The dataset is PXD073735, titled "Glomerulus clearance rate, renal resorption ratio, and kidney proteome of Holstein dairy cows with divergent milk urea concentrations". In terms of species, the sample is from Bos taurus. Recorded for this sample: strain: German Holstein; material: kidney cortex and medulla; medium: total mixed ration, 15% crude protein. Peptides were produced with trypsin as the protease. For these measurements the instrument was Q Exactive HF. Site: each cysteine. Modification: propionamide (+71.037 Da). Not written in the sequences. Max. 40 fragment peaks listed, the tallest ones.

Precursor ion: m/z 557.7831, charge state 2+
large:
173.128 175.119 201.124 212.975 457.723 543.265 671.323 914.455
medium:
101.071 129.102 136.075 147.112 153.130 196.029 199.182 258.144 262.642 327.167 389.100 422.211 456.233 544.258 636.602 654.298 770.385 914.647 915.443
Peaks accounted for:
y1 +R: 175.119
y4 +SGH: 456.233
y5 +S: 543.265
y6 +Q: 671.323
y7 +V: 770.385
y9 +GS: 914.455
y9^2+: 457.723
b2 +SL: 201.124
b3 +G: 258.144
y6-NH3: 654.298
b4-H2O: 327.167
a2: 173.128
Q immonium: 101.071
Sequence: SLGSVQSSGHR
Assignment confidence: near certain
Not ruled out: n/a
Mods: none; Formula: C44H75N17O17; Calculated mass: 1113.5527 Da; Precursor mass error: -0.9 ppm; Intensity explained: 73%; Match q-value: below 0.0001; Source protein: KRT18 protein (KRT18, A6H7D3); Residues: 27-37; Protein's organism: Bos taurus; Observed mass: 1113.552 Da